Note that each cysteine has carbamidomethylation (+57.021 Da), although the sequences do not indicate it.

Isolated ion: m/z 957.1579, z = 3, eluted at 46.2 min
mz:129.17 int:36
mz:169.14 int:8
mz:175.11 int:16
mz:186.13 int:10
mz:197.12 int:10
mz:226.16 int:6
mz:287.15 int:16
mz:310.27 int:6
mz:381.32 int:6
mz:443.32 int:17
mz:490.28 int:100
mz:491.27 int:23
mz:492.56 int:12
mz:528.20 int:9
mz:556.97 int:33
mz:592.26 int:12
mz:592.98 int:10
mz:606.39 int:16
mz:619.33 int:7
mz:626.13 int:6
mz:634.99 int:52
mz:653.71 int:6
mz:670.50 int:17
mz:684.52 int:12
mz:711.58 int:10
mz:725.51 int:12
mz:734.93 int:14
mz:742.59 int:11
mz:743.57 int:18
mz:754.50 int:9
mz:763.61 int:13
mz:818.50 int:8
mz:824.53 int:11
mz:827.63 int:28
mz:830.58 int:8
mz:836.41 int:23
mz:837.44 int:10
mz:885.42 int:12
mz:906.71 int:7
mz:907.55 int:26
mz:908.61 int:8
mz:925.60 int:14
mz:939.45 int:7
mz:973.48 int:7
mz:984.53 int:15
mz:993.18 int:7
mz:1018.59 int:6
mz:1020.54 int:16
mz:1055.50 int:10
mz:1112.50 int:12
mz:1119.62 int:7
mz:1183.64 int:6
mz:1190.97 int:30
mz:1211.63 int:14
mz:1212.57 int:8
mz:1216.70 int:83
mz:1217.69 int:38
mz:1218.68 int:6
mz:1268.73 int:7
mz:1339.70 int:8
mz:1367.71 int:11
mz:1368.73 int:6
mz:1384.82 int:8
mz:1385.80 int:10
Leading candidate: AFERDHEVAGVGVTGKPVIAGSSDPAFR
ID confidence: 0.99
Not ruled out: n/a
Chemical formula: C126H197N37O40
Calculated monoisotopic mass: 2868.4519 Da
Backbone bonds with an ion: 18 of 27
Protein: OsmC-like protein (MSMEG_0552, A0QPX5)
Protein positions: 31-58
Taxon: Mycolicibacterium smegmatis
Precursor neutral mass: 2868.452 Da
Explained peaks: y4 (490.28) | y12 (1216.70) | b12^2+ (634.99) | y12 iso1 (1217.69) | b10^2+ (556.97) | b24^2+ (1190.97) | b16^2+ (827.63) | y9 (907.55) | y4 iso1 (491.27) | y8 (836.41) | b7^2+ (443.32) | y10 (1020.54) | y1 (175.11) | b11^2+ (606.39) | b8 (984.53) | b14^2+ (734.93) | b18^2+ (925.60) | b11 (1211.63) | b15^2+ (763.61) | b13^2+ (684.52) | b10 (1112.50) | b7 (885.42) | b13 (1367.71) | b9 (1055.50) | y8 iso1 (837.44) | y3^2+ (197.12) | b15-H2O^2+ (754.50) | b9^2+ (528.20) | b16-H2O^2+ or y8-H2O (818.50) | b11 iso1 (1212.57) | y9 iso1 (908.61) | b12 (1268.73) | y11 (1119.62) | b5 (619.33) | y21^2+ (993.18) | b13 iso1 (1368.73) | b5^2+ (310.27)

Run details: The sample was taken from Mycolicibacterium smegmatis. Experimental condition: material: whole cells; medium: Middlebrook 7H9; time: mid-exponential phase (OD600 0.8); genotype: wild type. The peptides result from digestion with trypsin. Acquired on Orbitrap Fusion. Fragment m/z values are accurate only to about 0.5.